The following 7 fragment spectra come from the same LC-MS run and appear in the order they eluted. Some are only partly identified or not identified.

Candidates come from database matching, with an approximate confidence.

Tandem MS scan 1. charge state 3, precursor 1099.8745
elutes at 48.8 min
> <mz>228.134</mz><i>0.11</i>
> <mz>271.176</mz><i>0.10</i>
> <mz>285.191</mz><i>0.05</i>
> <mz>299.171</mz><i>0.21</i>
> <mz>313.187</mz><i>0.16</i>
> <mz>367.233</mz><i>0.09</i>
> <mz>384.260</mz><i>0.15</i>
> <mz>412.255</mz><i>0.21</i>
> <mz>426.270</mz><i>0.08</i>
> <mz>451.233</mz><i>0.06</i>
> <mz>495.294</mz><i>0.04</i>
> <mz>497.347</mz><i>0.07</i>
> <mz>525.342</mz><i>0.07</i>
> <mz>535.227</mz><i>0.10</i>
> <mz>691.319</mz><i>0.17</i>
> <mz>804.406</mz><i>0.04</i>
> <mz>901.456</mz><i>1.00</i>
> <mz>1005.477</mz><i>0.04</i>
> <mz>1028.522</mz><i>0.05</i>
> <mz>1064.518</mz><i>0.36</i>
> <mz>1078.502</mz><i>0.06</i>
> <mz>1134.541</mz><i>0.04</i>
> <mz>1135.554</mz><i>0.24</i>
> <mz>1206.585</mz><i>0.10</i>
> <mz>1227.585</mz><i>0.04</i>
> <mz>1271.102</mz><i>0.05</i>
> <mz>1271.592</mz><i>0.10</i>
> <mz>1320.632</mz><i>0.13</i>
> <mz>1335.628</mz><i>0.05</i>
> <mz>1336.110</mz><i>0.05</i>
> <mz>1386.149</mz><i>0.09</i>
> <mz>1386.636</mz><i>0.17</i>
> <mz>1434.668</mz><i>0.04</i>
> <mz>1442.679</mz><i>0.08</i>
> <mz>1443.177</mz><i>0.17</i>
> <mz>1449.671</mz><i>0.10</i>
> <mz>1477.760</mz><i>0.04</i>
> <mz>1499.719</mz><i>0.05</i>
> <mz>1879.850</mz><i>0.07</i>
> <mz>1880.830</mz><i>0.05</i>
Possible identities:
* VGAAILTESGEIFKGC(cam)N(deam)VENAAYPIGVC(cam)AER selected as M+1 (0.70)
* VGAAILTESGEIFKGC(cam)NVENAAYPIGVC(cam)AER selected as M+2 (0.20)
Identified fragments (top candidate):
> <mz>228.134</mz><i>0.11</i> "b3"
> <mz>271.176</mz><i>0.10</i> "a4"
> <mz>285.191</mz><i>0.05</i> "?"
> <mz>299.171</mz><i>0.21</i> "b4"
> <mz>313.187</mz><i>0.16</i> "int(GAAI)"
> <mz>367.233</mz><i>0.09</i> "int(PIGV)"
> <mz>384.260</mz><i>0.15</i> "a5"
> <mz>412.255</mz><i>0.21</i> "b5"
> <mz>426.270</mz><i>0.08</i> "?"
> <mz>451.233</mz><i>0.06</i> "y8^2"
> <mz>495.294</mz><i>0.04</i> "?"
> <mz>497.347</mz><i>0.07</i> "a6"
> <mz>525.342</mz><i>0.07</i> "b6"
> <mz>535.227</mz><i>0.10</i> "y4"
> <mz>691.319</mz><i>0.17</i> "y6"
> <mz>804.406</mz><i>0.04</i> "y7"
> <mz>901.456</mz><i>1.00</i> "y8"
> <mz>1005.477</mz><i>0.04</i> "?"
> <mz>1028.522</mz><i>0.05</i> "b11"
> <mz>1064.518</mz><i>0.36</i> "y9"
> <mz>1078.502</mz><i>0.06</i> "y19^2"
> <mz>1134.541</mz><i>0.04</i> "?"
> <mz>1135.554</mz><i>0.24</i> "y10"
> <mz>1206.585</mz><i>0.10</i> "y11"
> <mz>1227.585</mz><i>0.04</i> "?"
> <mz>1271.102</mz><i>0.05</i> "?"
> <mz>1271.592</mz><i>0.10</i> "y23^2"
> <mz>1320.632</mz><i>0.13</i> "y12"
> <mz>1335.628</mz><i>0.05</i> "?"
> <mz>1336.110</mz><i>0.05</i> "y24^2"
> <mz>1386.149</mz><i>0.09</i> "?"
> <mz>1386.636</mz><i>0.17</i> "y25^2"
> <mz>1434.668</mz><i>0.04</i> "y26-17^2"
> <mz>1442.679</mz><i>0.08</i> "?"
> <mz>1443.177</mz><i>0.17</i> "y26^2"
> <mz>1449.671</mz><i>0.10</i> "y13"
> <mz>1477.760</mz><i>0.04</i> "?"
> <mz>1499.719</mz><i>0.05</i> "y27^2"
> <mz>1879.850</mz><i>0.07</i> "?"
> <mz>1880.830</mz><i>0.05</i> "y17"

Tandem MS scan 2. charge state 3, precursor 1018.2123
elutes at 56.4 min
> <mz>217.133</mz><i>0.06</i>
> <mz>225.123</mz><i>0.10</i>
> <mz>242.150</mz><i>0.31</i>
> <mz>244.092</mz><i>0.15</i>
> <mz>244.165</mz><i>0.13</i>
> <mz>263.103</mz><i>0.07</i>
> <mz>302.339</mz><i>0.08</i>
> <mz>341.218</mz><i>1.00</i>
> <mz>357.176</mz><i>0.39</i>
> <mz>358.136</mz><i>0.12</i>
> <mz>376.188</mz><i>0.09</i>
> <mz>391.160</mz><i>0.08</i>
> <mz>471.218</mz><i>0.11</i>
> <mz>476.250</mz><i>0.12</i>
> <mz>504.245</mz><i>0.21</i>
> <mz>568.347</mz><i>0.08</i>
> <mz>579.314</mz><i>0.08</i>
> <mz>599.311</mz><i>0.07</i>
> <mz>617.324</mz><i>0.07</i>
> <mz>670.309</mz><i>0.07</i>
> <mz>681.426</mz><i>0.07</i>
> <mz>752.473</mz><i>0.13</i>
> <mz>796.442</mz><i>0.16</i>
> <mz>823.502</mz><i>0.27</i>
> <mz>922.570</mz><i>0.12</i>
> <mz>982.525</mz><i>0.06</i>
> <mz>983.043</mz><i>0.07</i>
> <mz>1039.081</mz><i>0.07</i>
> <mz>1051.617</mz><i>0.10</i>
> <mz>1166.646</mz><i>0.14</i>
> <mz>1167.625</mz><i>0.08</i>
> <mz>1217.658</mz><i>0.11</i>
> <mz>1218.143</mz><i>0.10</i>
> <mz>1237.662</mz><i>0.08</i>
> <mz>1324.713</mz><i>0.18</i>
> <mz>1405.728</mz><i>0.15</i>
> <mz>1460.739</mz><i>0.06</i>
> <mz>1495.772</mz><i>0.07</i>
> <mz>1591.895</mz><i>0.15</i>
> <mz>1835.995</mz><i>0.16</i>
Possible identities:
* IQDFIN(deam)QDLKPFPGLSADEVAALNLPPK selected as M+1 (0.60)
* IQDFINQ(deam)DLKPFPGLSADEVAALNLPPK selected as M+1 (0.20)
* IQDFINQDLKPFPGLSADEVAALNLPPK selected as M+2 (0.10)
Identified fragments (top candidate):
> <mz>217.133</mz><i>0.06</i> "?"
> <mz>225.123</mz><i>0.10</i> "b2-17"
> <mz>242.150</mz><i>0.31</i> "b2"
> <mz>244.092</mz><i>0.15</i> "int(QD)"
> <mz>244.165</mz><i>0.13</i> "y2"
> <mz>263.103</mz><i>0.07</i> "int(DF)"
> <mz>302.339</mz><i>0.08</i> "?"
> <mz>341.218</mz><i>1.00</i> "y3"
> <mz>357.176</mz><i>0.39</i> "b3"
> <mz>358.136</mz><i>0.12</i> "?"
> <mz>376.188</mz><i>0.09</i> "int(DFI)"
> <mz>391.160</mz><i>0.08</i> "int(QDF)"
> <mz>471.218</mz><i>0.11</i> "?"
> <mz>476.250</mz><i>0.12</i> "a4"
> <mz>504.245</mz><i>0.21</i> "b4"
> <mz>568.347</mz><i>0.08</i> "y5"
> <mz>579.314</mz><i>0.08</i> "?"
> <mz>599.311</mz><i>0.07</i> "b5-18"
> <mz>617.324</mz><i>0.07</i> "b5"
> <mz>670.309</mz><i>0.07</i> "?"
> <mz>681.426</mz><i>0.07</i> "y6"
> <mz>752.473</mz><i>0.13</i> "y7"
> <mz>796.442</mz><i>0.16</i> "y16^2"
> <mz>823.502</mz><i>0.27</i> "y8"
> <mz>922.570</mz><i>0.12</i> "y9"
> <mz>982.525</mz><i>0.06</i> "?"
> <mz>983.043</mz><i>0.07</i> "?"
> <mz>1039.081</mz><i>0.07</i> "y20^2"
> <mz>1051.617</mz><i>0.10</i> "y10"
> <mz>1166.646</mz><i>0.14</i> "y11"
> <mz>1167.625</mz><i>0.08</i> "?"
> <mz>1217.658</mz><i>0.11</i> "?"
> <mz>1218.143</mz><i>0.10</i> "y23^2"
> <mz>1237.662</mz><i>0.08</i> "y12"
> <mz>1324.713</mz><i>0.18</i> "y13"
> <mz>1405.728</mz><i>0.15</i> "y26^2"
> <mz>1460.739</mz><i>0.06</i> "b12"
> <mz>1495.772</mz><i>0.07</i> "?"
> <mz>1591.895</mz><i>0.15</i> "y16"
> <mz>1835.995</mz><i>0.16</i> "y18"

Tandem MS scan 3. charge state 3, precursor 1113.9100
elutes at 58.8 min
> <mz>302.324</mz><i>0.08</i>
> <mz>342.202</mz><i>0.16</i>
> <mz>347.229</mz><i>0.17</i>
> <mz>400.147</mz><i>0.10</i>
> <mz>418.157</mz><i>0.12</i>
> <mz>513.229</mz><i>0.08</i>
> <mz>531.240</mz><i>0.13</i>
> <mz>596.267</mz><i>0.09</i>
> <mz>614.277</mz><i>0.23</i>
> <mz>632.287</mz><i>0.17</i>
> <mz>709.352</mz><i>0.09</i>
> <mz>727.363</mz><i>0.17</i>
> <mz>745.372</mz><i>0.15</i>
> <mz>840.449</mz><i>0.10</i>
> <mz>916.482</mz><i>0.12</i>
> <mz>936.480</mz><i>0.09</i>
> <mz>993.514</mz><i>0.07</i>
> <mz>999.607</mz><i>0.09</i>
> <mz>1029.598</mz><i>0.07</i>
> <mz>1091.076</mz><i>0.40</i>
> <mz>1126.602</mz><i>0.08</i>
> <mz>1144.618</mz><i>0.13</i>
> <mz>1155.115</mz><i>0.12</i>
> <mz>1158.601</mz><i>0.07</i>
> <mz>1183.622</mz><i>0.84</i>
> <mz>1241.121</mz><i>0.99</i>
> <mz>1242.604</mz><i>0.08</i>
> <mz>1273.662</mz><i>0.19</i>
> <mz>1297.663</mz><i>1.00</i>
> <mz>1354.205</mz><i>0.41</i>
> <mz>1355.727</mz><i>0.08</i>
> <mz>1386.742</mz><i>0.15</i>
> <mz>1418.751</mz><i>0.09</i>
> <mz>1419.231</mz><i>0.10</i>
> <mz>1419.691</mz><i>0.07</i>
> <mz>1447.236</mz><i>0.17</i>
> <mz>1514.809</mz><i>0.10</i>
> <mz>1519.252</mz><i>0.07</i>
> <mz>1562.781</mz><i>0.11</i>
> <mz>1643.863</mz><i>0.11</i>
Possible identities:
* TLSGSGEIIDGGAPVLAEEIRDIEGSSLNPVSR selected as M+1 (0.90)
Mods: none
Bonds covered: 14 of 32
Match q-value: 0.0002
Identified fragments:
> <mz>302.324</mz><i>0.08</i> "?"
> <mz>342.202</mz><i>0.16</i> "int(IID)"
> <mz>347.229</mz><i>0.17</i> "?"
> <mz>400.147</mz><i>0.10</i> "?"
> <mz>418.157</mz><i>0.12</i> "?"
> <mz>513.229</mz><i>0.08</i> "?"
> <mz>531.240</mz><i>0.13</i> "?"
> <mz>596.267</mz><i>0.09</i> "?"
> <mz>614.277</mz><i>0.23</i> "b7-18"
> <mz>632.287</mz><i>0.17</i> "b7"
> <mz>709.352</mz><i>0.09</i> "?"
> <mz>727.363</mz><i>0.17</i> "b8-18"
> <mz>745.372</mz><i>0.15</i> "b8"
> <mz>840.449</mz><i>0.10</i> "b9-18"
> <mz>916.482</mz><i>0.12</i> "y9"
> <mz>936.480</mz><i>0.09</i> "y17^2"
> <mz>993.514</mz><i>0.07</i> "?"
> <mz>999.607</mz><i>0.09</i> "?"
> <mz>1029.598</mz><i>0.07</i> "?"
> <mz>1091.076</mz><i>0.40</i> "b22^2"
> <mz>1126.602</mz><i>0.08</i> "y21^2"
> <mz>1144.618</mz><i>0.13</i> "?"
> <mz>1155.115</mz><i>0.12</i> "y22^2"
> <mz>1158.601</mz><i>0.07</i> "y11"
> <mz>1183.622</mz><i>0.84</i> "y23^2"
> <mz>1241.121</mz><i>0.99</i> "y24^2"
> <mz>1242.604</mz><i>0.08</i> "?"
> <mz>1273.662</mz><i>0.19</i> "y12"
> <mz>1297.663</mz><i>1.00</i> "y25^2"
> <mz>1354.205</mz><i>0.41</i> "y26^2"
> <mz>1355.727</mz><i>0.08</i> "?"
> <mz>1386.742</mz><i>0.15</i> "?"
> <mz>1418.751</mz><i>0.09</i> "y27^2"
> <mz>1419.231</mz><i>0.10</i> "?"
> <mz>1419.691</mz><i>0.07</i> "?"
> <mz>1447.236</mz><i>0.17</i> "y28^2"
> <mz>1514.809</mz><i>0.10</i> "?"
> <mz>1519.252</mz><i>0.07</i> "y30^2"
> <mz>1562.781</mz><i>0.11</i> "y31^2"
> <mz>1643.863</mz><i>0.11</i> "?"

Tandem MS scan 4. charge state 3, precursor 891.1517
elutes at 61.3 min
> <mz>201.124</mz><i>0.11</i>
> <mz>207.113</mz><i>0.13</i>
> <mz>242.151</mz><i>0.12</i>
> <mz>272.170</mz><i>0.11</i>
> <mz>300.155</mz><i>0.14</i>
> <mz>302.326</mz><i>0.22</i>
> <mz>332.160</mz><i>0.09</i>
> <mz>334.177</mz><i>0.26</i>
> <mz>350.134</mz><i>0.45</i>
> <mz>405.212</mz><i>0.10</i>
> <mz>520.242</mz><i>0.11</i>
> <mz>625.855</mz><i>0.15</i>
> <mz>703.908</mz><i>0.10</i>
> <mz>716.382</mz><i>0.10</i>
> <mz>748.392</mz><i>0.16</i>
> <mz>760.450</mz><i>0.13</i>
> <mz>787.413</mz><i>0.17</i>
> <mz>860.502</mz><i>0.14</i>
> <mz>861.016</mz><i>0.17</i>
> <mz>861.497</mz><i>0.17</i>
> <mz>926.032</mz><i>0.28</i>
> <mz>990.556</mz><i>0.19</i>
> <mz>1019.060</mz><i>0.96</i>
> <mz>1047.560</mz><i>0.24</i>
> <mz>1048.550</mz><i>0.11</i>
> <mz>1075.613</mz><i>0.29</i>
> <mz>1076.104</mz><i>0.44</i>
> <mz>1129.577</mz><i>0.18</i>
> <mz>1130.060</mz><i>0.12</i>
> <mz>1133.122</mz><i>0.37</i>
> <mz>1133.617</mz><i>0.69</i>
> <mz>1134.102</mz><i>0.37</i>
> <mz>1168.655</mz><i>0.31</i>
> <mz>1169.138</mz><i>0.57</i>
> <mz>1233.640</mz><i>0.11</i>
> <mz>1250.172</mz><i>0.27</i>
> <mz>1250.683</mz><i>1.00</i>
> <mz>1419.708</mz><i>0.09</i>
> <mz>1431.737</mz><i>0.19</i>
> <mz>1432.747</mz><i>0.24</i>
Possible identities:
* AVYADIGEMSILRPPPLVAELTASR selected as M+2 (0.99)
Mods: none
Bonds covered: 12 of 24
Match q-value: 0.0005
Identified fragments:
> <mz>201.124</mz><i>0.11</i> "int(SI)"
> <mz>207.113</mz><i>0.13</i> "?"
> <mz>242.151</mz><i>0.12</i> "?"
> <mz>272.170</mz><i>0.11</i> "?"
> <mz>300.155</mz><i>0.14</i> "int(ADI)"
> <mz>302.326</mz><i>0.22</i> "?"
> <mz>332.160</mz><i>0.09</i> "?"
> <mz>334.177</mz><i>0.26</i> "b3"
> <mz>350.134</mz><i>0.45</i> "int(YAD)"
> <mz>405.212</mz><i>0.10</i> "b4"
> <mz>520.242</mz><i>0.11</i> "b5"
> <mz>625.855</mz><i>0.15</i> "y12^2"
> <mz>703.908</mz><i>0.10</i> "y13^2"
> <mz>716.382</mz><i>0.10</i> "?"
> <mz>748.392</mz><i>0.16</i> "?"
> <mz>760.450</mz><i>0.13</i> "y14^2"
> <mz>787.413</mz><i>0.17</i> "?"
> <mz>860.502</mz><i>0.14</i> "y16^2"
> <mz>861.016</mz><i>0.17</i> "?"
> <mz>861.497</mz><i>0.17</i> "?"
> <mz>926.032</mz><i>0.28</i> "y17^2"
> <mz>990.556</mz><i>0.19</i> "y18^2"
> <mz>1019.060</mz><i>0.96</i> "y19^2"
> <mz>1047.560</mz><i>0.24</i> "?"
> <mz>1048.550</mz><i>0.11</i> "?"
> <mz>1075.613</mz><i>0.29</i> "y20^2"
> <mz>1076.104</mz><i>0.44</i> "?"
> <mz>1129.577</mz><i>0.18</i> "?"
> <mz>1130.060</mz><i>0.12</i> "?"
> <mz>1133.122</mz><i>0.37</i> "y21^2"
> <mz>1133.617</mz><i>0.69</i> "y21^2+i"
> <mz>1134.102</mz><i>0.37</i> "?"
> <mz>1168.655</mz><i>0.31</i> "y22^2"
> <mz>1169.138</mz><i>0.57</i> "b22^2"
> <mz>1233.640</mz><i>0.11</i> "?"
> <mz>1250.172</mz><i>0.27</i> "y23^2"
> <mz>1250.683</mz><i>1.00</i> "y23^2+i"
> <mz>1419.708</mz><i>0.09</i> "b13"
> <mz>1431.737</mz><i>0.19</i> "?"
> <mz>1432.747</mz><i>0.24</i> "?"

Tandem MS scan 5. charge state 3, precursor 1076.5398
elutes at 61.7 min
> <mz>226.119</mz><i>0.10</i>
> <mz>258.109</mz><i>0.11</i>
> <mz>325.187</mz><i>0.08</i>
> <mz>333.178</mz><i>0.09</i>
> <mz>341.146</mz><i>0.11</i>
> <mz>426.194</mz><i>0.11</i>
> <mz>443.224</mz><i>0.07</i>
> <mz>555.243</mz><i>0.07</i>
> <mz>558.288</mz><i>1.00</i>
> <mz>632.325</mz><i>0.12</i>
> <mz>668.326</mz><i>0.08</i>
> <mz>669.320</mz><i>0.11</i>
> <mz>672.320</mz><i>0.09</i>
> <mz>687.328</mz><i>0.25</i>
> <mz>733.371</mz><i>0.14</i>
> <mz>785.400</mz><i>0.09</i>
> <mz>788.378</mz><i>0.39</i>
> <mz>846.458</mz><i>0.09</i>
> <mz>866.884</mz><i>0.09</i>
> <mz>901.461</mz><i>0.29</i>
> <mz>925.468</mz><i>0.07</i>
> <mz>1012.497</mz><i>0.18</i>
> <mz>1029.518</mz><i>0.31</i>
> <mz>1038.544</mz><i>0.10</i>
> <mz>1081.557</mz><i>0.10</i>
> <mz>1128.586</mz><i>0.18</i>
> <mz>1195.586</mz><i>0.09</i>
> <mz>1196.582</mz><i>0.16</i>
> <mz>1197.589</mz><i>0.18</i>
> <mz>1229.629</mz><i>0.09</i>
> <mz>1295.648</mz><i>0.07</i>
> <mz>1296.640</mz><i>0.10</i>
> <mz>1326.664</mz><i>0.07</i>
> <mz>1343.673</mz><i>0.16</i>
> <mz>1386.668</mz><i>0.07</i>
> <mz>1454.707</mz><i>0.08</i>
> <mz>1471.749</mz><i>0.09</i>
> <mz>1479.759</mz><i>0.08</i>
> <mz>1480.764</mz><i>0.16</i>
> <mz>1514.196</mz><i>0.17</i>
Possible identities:
* GVSVEAELGTLGGIEEDVQNTVQLTEPQDAK selected as M+1 (0.90)
Mods: none
Bonds covered: 12 of 30
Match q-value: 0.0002
Identified fragments:
> <mz>226.119</mz><i>0.10</i> "b3-18"
> <mz>258.109</mz><i>0.11</i> "?"
> <mz>325.187</mz><i>0.08</i> "b4-18"
> <mz>333.178</mz><i>0.09</i> "y3"
> <mz>341.146</mz><i>0.11</i> "int(PQD)"
> <mz>426.194</mz><i>0.11</i> "?"
> <mz>443.224</mz><i>0.07</i> "y4-18"
> <mz>555.243</mz><i>0.07</i> "?"
> <mz>558.288</mz><i>1.00</i> "y5"
> <mz>632.325</mz><i>0.12</i> "?"
> <mz>668.326</mz><i>0.08</i> "?"
> <mz>669.320</mz><i>0.11</i> "y6-18"
> <mz>672.320</mz><i>0.09</i> "b7"
> <mz>687.328</mz><i>0.25</i> "y6"
> <mz>733.371</mz><i>0.14</i> "?"
> <mz>785.400</mz><i>0.09</i> "b8"
> <mz>788.378</mz><i>0.39</i> "y7"
> <mz>846.458</mz><i>0.09</i> "?"
> <mz>866.884</mz><i>0.09</i> "?"
> <mz>901.461</mz><i>0.29</i> "y8"
> <mz>925.468</mz><i>0.07</i> "b10-18"
> <mz>1012.497</mz><i>0.18</i> "y9-17"
> <mz>1029.518</mz><i>0.31</i> "y9"
> <mz>1038.544</mz><i>0.10</i> "b11-18"
> <mz>1081.557</mz><i>0.10</i> "?"
> <mz>1128.586</mz><i>0.18</i> "y10"
> <mz>1195.586</mz><i>0.09</i> "?"
> <mz>1196.582</mz><i>0.16</i> "?"
> <mz>1197.589</mz><i>0.18</i> "?"
> <mz>1229.629</mz><i>0.09</i> "y11"
> <mz>1295.648</mz><i>0.07</i> "?"
> <mz>1296.640</mz><i>0.10</i> "?"
> <mz>1326.664</mz><i>0.07</i> "y12-17"
> <mz>1343.673</mz><i>0.16</i> "y12"
> <mz>1386.668</mz><i>0.07</i> "?"
> <mz>1454.707</mz><i>0.08</i> "y13-17"
> <mz>1471.749</mz><i>0.09</i> "y13"
> <mz>1479.759</mz><i>0.08</i> "?"
> <mz>1480.764</mz><i>0.16</i> "?"
> <mz>1514.196</mz><i>0.17</i> "?"

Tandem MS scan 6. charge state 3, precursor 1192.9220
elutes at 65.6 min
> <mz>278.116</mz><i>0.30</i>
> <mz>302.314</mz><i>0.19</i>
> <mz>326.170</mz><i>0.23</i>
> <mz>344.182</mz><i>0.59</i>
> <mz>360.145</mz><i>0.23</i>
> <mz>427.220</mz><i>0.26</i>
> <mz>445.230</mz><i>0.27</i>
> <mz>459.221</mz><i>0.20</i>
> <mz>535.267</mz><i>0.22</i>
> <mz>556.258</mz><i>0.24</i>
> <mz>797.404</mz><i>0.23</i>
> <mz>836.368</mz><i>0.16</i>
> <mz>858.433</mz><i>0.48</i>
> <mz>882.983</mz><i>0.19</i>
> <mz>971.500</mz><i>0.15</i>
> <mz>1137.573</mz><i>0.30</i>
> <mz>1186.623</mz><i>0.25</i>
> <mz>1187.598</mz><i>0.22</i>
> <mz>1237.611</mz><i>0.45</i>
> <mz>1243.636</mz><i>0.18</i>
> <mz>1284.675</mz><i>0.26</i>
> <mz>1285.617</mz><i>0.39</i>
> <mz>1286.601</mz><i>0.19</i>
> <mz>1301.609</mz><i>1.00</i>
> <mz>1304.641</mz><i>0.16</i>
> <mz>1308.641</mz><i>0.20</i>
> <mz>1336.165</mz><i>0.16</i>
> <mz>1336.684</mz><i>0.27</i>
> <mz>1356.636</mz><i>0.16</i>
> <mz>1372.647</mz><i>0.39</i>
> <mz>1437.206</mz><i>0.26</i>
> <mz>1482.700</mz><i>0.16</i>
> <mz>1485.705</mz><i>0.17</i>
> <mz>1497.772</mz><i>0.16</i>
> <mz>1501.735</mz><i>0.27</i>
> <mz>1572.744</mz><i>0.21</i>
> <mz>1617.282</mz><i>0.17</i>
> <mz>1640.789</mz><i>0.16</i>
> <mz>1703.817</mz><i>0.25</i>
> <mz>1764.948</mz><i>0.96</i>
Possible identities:
* TELTEENSGEIVTLELIMSLAPNHM(ox)SAIC(cam)TVR selected as M+2 (0.60)
* TELTEEN(deam)SGEIVTLELIMSLAPNHM(ox)SAIC(cam)TVR selected as M+1 (0.30)
Identified fragments (top candidate):
> <mz>278.116</mz><i>0.30</i> "?"
> <mz>302.314</mz><i>0.19</i> "?"
> <mz>326.170</mz><i>0.23</i> "b3-18"
> <mz>344.182</mz><i>0.59</i> "b3"
> <mz>360.145</mz><i>0.23</i> "?"
> <mz>427.220</mz><i>0.26</i> "b4-18"
> <mz>445.230</mz><i>0.27</i> "b4"
> <mz>459.221</mz><i>0.20</i> "?"
> <mz>535.267</mz><i>0.22</i> "y4"
> <mz>556.258</mz><i>0.24</i> "b5-18"
> <mz>797.404</mz><i>0.23</i> "?"
> <mz>836.368</mz><i>0.16</i> "?"
> <mz>858.433</mz><i>0.48</i> "?"
> <mz>882.983</mz><i>0.19</i> "?"
> <mz>971.500</mz><i>0.15</i> "?"
> <mz>1137.573</mz><i>0.30</i> "?"
> <mz>1186.623</mz><i>0.25</i> "y21^2"
> <mz>1187.598</mz><i>0.22</i> "?"
> <mz>1237.611</mz><i>0.45</i> "y11-64"
> <mz>1243.636</mz><i>0.18</i> "?"
> <mz>1284.675</mz><i>0.26</i> "?"
> <mz>1285.617</mz><i>0.39</i> "?"
> <mz>1286.601</mz><i>0.19</i> "?"
> <mz>1301.609</mz><i>1.00</i> "y11"
> <mz>1304.641</mz><i>0.16</i> "?"
> <mz>1308.641</mz><i>0.20</i> "y12-64"
> <mz>1336.165</mz><i>0.16</i> "y24^2"
> <mz>1336.684</mz><i>0.27</i> "?"
> <mz>1356.636</mz><i>0.16</i> "?"
> <mz>1372.647</mz><i>0.39</i> "y12"
> <mz>1437.206</mz><i>0.26</i> "?"
> <mz>1482.700</mz><i>0.16</i> "?"
> <mz>1485.705</mz><i>0.17</i> "y13"
> <mz>1497.772</mz><i>0.16</i> "?"
> <mz>1501.735</mz><i>0.27</i> "?"
> <mz>1572.744</mz><i>0.21</i> "y14"
> <mz>1617.282</mz><i>0.17</i> "?"
> <mz>1640.789</mz><i>0.16</i> "?"
> <mz>1703.817</mz><i>0.25</i> "y15"
> <mz>1764.948</mz><i>0.96</i> "?"

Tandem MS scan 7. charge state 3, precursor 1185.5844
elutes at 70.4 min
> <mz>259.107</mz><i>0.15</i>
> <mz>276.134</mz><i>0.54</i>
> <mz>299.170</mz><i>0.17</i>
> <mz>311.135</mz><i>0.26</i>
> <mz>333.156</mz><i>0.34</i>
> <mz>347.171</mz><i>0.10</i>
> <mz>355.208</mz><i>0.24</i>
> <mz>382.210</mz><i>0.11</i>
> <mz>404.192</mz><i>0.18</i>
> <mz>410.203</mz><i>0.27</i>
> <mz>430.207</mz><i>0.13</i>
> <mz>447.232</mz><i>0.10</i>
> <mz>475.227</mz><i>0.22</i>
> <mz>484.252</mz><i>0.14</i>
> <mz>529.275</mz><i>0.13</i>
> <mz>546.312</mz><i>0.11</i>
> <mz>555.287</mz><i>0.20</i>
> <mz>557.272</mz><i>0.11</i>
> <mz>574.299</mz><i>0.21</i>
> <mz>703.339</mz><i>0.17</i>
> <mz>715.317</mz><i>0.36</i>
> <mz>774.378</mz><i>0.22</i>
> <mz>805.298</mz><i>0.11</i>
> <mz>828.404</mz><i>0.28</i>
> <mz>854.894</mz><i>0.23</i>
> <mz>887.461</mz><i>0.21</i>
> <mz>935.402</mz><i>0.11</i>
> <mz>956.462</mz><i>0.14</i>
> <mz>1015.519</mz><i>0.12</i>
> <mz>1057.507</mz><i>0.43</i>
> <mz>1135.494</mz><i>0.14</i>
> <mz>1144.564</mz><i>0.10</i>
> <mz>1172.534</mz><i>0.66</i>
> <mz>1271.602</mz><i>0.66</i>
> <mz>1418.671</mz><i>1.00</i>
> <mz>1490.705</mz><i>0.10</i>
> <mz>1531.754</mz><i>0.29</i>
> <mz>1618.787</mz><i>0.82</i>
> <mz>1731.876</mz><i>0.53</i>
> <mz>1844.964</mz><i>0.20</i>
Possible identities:
* FQGAAVEALQESAENYIISLFVDTQLC(cam)AEHAK selected as M+2 (0.95)
Mods: carbamidomethylation on C27
Bonds covered: 24 of 31
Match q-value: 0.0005
Identified fragments:
> <mz>259.107</mz><i>0.15</i> "b2-17"
> <mz>276.134</mz><i>0.54</i> "b2"
> <mz>299.170</mz><i>0.17</i> "int(GAAV)"
> <mz>311.135</mz><i>0.26</i> "?"
> <mz>333.156</mz><i>0.34</i> "b3"
> <mz>347.171</mz><i>0.10</i> "?"
> <mz>355.208</mz><i>0.24</i> "y3"
> <mz>382.210</mz><i>0.11</i> "?"
> <mz>404.192</mz><i>0.18</i> "b4"
> <mz>410.203</mz><i>0.27</i> "?"
> <mz>430.207</mz><i>0.13</i> "?"
> <mz>447.232</mz><i>0.10</i> "a5"
> <mz>475.227</mz><i>0.22</i> "b5"
> <mz>484.252</mz><i>0.14</i> "y4"
> <mz>529.275</mz><i>0.13</i> "?"
> <mz>546.312</mz><i>0.11</i> "?"
> <mz>555.287</mz><i>0.20</i> "y5"
> <mz>557.272</mz><i>0.11</i> "b6-17"
> <mz>574.299</mz><i>0.21</i> "b6"
> <mz>703.339</mz><i>0.17</i> "b7"
> <mz>715.317</mz><i>0.36</i> "y6"
> <mz>774.378</mz><i>0.22</i> "b8"
> <mz>805.298</mz><i>0.11</i> "?"
> <mz>828.404</mz><i>0.28</i> "y7"
> <mz>854.894</mz><i>0.23</i> "?"
> <mz>887.461</mz><i>0.21</i> "b9"
> <mz>935.402</mz><i>0.11</i> "?"
> <mz>956.462</mz><i>0.14</i> "y8"
> <mz>1015.519</mz><i>0.12</i> "b10"
> <mz>1057.507</mz><i>0.43</i> "y9"
> <mz>1135.494</mz><i>0.14</i> "?"
> <mz>1144.564</mz><i>0.10</i> "b11"
> <mz>1172.534</mz><i>0.66</i> "y10"
> <mz>1271.602</mz><i>0.66</i> "y11"
> <mz>1418.671</mz><i>1.00</i> "y12"
> <mz>1490.705</mz><i>0.10</i> "?"
> <mz>1531.754</mz><i>0.29</i> "y13"
> <mz>1618.787</mz><i>0.82</i> "y14"
> <mz>1731.876</mz><i>0.53</i> "y15"
> <mz>1844.964</mz><i>0.20</i> "y16"

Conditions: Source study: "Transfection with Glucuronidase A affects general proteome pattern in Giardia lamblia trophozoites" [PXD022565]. The sample was obtained from Giardia duodenalis assemblage B. Sample conditions: strain: WBC6; material: trophozoites; genotype: wild type (untransfected); medium: modified TYI-S-33. Digestion protease: trypsin. Recorded with HCD fragmentation (instrument: Q Exactive HF).